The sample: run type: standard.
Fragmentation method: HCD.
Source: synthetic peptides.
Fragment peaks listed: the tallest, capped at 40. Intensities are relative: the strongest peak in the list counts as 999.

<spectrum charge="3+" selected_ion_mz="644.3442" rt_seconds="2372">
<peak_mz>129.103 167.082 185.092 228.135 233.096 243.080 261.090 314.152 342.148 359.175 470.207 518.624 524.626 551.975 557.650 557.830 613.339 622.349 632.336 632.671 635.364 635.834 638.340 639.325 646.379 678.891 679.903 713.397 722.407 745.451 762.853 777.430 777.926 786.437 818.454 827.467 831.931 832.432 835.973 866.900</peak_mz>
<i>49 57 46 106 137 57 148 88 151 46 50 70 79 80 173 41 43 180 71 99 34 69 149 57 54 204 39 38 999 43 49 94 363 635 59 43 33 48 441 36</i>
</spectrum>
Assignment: EMVQSLEQQLVLEKEK - 0.99
PTMs: none
Calculated monoisotopic mass: 1930.0081 Da
Neutral mass: 1930.011 Da
Stretches of unproven order: E1-M2, Q8-L10, L12-K16
Ions assigned:
129.103  y1-H2O
228.135  internal VQ
233.096  a2
243.080  b2-H2O
261.090  b2
342.148  b3-H2O
359.175  internal MVQ
470.207  b4-H2O
524.626  y13+++
557.650  y14+++
557.830  y9++
613.339  y10-H2O++
622.349  y10++
638.340  parent-H2O+++
646.379  y5
678.891  y11++
713.397  y12-H2O++
722.407  y12++
745.451  y6
777.430  y13-H2O++
777.926  y13-NH3++
786.437  y13++
835.973  y14++